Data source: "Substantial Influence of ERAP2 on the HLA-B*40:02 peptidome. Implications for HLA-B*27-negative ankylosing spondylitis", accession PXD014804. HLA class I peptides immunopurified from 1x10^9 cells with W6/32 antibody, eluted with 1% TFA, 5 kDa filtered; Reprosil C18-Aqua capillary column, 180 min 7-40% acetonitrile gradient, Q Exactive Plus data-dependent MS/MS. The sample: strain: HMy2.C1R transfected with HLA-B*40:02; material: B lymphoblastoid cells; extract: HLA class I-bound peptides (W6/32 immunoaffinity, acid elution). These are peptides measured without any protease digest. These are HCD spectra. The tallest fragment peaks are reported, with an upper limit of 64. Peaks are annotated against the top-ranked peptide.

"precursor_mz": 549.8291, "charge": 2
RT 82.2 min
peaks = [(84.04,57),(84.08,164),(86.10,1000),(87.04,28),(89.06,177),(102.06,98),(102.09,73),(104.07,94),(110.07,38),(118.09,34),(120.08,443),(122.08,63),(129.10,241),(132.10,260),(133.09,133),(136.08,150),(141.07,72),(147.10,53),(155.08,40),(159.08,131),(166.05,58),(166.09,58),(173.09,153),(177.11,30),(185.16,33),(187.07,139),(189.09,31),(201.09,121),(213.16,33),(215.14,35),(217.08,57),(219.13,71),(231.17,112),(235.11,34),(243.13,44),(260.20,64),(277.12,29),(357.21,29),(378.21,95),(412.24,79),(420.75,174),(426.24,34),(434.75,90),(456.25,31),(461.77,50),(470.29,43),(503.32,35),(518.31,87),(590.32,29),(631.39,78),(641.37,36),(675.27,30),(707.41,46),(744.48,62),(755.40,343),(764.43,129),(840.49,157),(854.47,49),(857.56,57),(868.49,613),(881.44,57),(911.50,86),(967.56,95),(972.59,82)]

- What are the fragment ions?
  * 132.10 = y1+ +L
* 231.17 = y2+ +V
* 243.13 = b2+ +LE
* 641.37 = b5+ +REL
* 755.40 = b6+ +N
* 378.21 = b6++
* 868.49 = b7+ +L
* 434.75 = b7++
* 967.56 = b8+ +V
* 213.16 = y2-H2O+
* 426.24 = b7-NH3++
* 215.14 = a2+
* 840.49 = a7+
* 84.04 = imm E-H2O
* 86.10 = imm L/I
* 102.06 = imm E

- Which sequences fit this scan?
  1. LERELNLVL	98%